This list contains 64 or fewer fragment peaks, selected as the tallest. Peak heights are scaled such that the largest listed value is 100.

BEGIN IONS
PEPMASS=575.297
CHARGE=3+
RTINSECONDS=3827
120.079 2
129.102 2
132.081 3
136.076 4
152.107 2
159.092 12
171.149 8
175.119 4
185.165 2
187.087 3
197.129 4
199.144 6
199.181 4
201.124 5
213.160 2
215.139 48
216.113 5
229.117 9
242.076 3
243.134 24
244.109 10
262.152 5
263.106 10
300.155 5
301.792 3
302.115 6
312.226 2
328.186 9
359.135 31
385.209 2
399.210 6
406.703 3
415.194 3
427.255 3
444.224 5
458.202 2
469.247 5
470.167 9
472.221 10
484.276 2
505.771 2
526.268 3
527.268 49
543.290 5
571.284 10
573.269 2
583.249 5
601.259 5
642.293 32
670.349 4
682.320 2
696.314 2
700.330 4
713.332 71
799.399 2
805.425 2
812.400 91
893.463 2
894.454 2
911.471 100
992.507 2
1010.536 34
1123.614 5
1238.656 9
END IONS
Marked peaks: 911.47 y9 | 812.40 y8 | 713.33 y7 | 527.27 y5 | 215.14 a2 | 1010.54 y10 | 642.29 y6 | 359.14 internal-GWD | 243.13 b2 | 159.09 W immonium | 244.11 internal-GW | 472.22 internal-GWDL | 328.19 internal-DLV | 229.12 internal-DL | 1238.66 y12 | 171.15 internal-VV-CO | 399.21 y3 | 199.14 internal-VV | 302.12 internal-WD | 300.16 b3 | 583.25 b5-H2O | 601.26 b5 | 1123.61 y11 | 216.11 internal-GW-CO | 262.15 y2 | 201.12 internal-DL-CO | 175.12 y1 | 427.26 internal-DLVV | 415.19 internal-WDL | 406.70 y8 2+ | 213.16 internal-LV | 894.45 y9-NH3 | 893.46 y9-H2O | 696.31 y7-NH3 | 573.27 a5 | 185.17 internal-LV-CO | 312.23 internal-LVV | 385.21 internal-VVAD | 505.77 y10 2+
Peptide call: LEGWDLVVVADGAHSR
Conf.: 99%
Molecular formula: C76H118N22O24
Monoisotopic mass: 1722.8689 Da
Taxon: Sordaria macrospora
Precursor neutral mass: 1722.869 Da

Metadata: Sample origin: Sordaria macrospora. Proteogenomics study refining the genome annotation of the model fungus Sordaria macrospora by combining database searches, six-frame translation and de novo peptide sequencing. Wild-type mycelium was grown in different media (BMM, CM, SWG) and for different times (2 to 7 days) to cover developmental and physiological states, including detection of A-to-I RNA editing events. Enzymatic digestion was performed using trypsin.